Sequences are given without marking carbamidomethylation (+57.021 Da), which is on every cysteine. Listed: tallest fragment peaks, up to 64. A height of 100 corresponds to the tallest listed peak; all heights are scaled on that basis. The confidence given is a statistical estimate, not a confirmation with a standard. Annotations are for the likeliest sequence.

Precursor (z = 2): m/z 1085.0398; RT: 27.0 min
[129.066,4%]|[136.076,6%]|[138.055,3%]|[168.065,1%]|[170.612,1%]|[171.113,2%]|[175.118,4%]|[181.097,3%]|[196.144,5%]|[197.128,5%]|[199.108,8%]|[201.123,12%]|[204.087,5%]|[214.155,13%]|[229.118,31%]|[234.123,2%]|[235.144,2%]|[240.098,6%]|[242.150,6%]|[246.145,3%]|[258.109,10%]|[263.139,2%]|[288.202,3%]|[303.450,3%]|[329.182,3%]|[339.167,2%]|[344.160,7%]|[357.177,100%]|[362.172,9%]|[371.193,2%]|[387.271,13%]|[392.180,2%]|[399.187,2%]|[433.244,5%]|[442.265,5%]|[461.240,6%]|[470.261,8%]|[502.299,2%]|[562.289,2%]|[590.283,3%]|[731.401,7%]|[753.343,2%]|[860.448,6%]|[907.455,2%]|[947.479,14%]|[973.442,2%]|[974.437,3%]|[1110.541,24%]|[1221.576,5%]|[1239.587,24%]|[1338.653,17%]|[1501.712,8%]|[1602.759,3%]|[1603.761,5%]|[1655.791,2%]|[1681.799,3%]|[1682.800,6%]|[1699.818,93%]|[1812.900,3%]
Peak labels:
y1+ +R 175.12
y2+ +L 288.20
y3+ +V 387.27
y4+ +D 502.30
y6+ +QT 731.40
y7+ +E 860.45
y8+ +S 947.48
y9+ +Y 1110.54
y10+ +E 1239.59
y11+ +V 1338.65
y12+ +Y 1501.71
y13+ +T 1602.76
y14+ +P 1699.82
y15+ +I 1812.90
b2+ +VE 229.12
b3+ +Q 357.18
b4+ +I 470.26
y10-H2O+ 1221.58
y14-H2O+ 1681.80
y14-NH3+ 1682.80
b3-H2O+ 339.17
a2+ 201.12
a3+ 329.18
a4+ 442.27
int PT-CO 171.11
int PT-H2O 181.10
int PT 199.11
int QI-CO 214.16
int YV-CO 235.14
int EQ-H2O 240.10
int QI 242.15
int EQ 258.11
int YV 263.14
int PTY-H2O 344.16
int PTY 362.17
int EQI 371.19
int YVE 392.18
int PTYV 461.24
int PTYVE 590.28
int PTYVEY 753.34
imm. Y 136.08
y13+ iso1 1603.76
Call: VEQIPTYVEYSEQTDVLR
Probability correct: 0.99
Other possibilities: none close
Molecular formula: C96H149N23O34
Calculated monoisotopic mass: 2168.0637 Da
Mass error: +0.6 ppm
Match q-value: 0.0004
Protein: Phospholipase B-like 1 (PLBD1, Q6P4A8)
Position in protein: 377-394
Taxon: Homo sapiens
Observed mass: 2168.065 Da
Specificity: one end was not made by the enzyme

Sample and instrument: Organism: Homo sapiens. Enzyme used for proteolysis: trypsin. The measurements were made on Q Exactive HF.